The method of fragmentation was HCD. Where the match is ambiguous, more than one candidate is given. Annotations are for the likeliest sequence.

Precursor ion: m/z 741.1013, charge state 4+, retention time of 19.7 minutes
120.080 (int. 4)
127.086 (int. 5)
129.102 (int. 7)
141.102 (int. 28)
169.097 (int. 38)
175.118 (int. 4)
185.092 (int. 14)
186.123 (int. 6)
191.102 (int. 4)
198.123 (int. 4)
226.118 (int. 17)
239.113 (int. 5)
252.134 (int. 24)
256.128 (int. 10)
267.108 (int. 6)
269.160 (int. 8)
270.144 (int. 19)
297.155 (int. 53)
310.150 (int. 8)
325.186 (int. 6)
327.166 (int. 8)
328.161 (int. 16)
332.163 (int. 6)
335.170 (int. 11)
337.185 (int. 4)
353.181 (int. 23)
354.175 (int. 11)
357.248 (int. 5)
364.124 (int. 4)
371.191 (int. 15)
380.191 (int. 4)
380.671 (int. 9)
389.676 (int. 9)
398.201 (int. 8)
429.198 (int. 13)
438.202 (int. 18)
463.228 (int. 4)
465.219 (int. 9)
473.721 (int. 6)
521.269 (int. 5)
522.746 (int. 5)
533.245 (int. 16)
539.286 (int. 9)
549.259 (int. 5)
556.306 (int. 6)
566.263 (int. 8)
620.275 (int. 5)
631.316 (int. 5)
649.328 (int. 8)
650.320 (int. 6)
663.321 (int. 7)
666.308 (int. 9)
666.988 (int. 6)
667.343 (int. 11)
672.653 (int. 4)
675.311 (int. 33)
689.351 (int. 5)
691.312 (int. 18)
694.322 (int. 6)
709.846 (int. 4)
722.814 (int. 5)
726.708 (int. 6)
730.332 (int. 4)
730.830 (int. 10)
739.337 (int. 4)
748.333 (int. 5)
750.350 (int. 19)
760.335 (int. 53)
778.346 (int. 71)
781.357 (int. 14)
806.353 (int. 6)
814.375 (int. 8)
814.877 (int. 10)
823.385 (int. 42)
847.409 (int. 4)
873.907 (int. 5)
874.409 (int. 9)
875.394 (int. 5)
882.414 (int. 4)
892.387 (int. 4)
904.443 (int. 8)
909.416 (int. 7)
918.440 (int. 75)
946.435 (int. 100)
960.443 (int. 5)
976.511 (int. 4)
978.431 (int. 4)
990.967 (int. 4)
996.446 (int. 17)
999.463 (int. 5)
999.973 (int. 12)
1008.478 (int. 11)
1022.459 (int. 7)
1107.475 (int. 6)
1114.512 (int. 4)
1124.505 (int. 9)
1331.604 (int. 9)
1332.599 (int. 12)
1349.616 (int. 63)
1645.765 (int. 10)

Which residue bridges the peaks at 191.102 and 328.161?
They sit 137.059 apart, and that matches histidine (H) (residue mass 137.059).

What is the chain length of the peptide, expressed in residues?
The peptide has 29 residues.

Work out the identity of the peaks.
191.102 y2 +TA, 328.161 y3 +H, 465.219 y4 +H, 566.263 y5 +T, 694.322 y6 +Q, 781.357 y7 +S, 909.416 y8 +Q, 996.446 y9 +S, 1124.505 y10 +Q, 1349.616 y12 +PQ, 675.311 y12 2+, 739.337 y13 2+ +Q, 1645.765 y15 +PA, 823.385 y15 2+, 549.259 y15 3+, 873.907 y16 2+ +T, 1008.478 y19 2+ +PAT, 672.653 y19 3+, 533.245 b5, 620.275 b6 +S, 691.312 b7 +A, 778.346 b8 +S, 389.676 b8 2+, 875.394 b9 +P, 438.202 b9 2+, 946.435 b10 +A, 473.721 b10 2+, 310.150 y3-H2O, 892.387 y8-NH3, 978.431 y9-H2O, 1107.475 y10-NH3, 1331.604 y12-H2O, 1332.599 y12-NH3, 666.308 y12-H2O 2+, 730.332 y13-H2O 2+, 730.830 y13-NH3 2+, 814.375 y15-H2O 2+, 814.877 y15-NH3 2+, 999.463 y19-H2O 2+, 760.335 b8-H2O, 380.671 b8-H2O 2+, 429.198 b9-H2O 2+, 663.321 a7, 750.350 a8, 918.440 a10, 141.102 int PA-CO, 169.097 int PA, 185.092 int SP, 198.123 int QP-CO, 226.118 int QP, 239.113 int TH, 252.134 int PAT-H2O, 256.128 int ASP, 270.144 int PAT, 297.155 int PAQ, 327.166 int ASPA, 337.185 int PAPA, 353.181 int SPAP, 354.175 int QPQ, 371.191 int PATT, 398.201 int TPAQ, 650.320 int PAQPQQ, 120.080 imm. F, 874.409 y16 2+ iso1, 999.973 y19-H2O 2+ iso1

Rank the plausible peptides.
1. FGRGDSASPAPATTPAQPQQSQSQTHHTA: confident

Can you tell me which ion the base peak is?
The ion b10 gives the peak at m/z 946.435; it corresponds to the first 10 residues (FGRGDSASPA), charge 1+.

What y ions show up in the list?
y2, y3, y4, y5, y6, y7, y8, y9, y10, y12, y13, y15, y16 and y19.

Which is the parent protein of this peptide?
Ubiquitin-associated protein 2 (UBAP2, Q5T6F2), residues 869 to 897.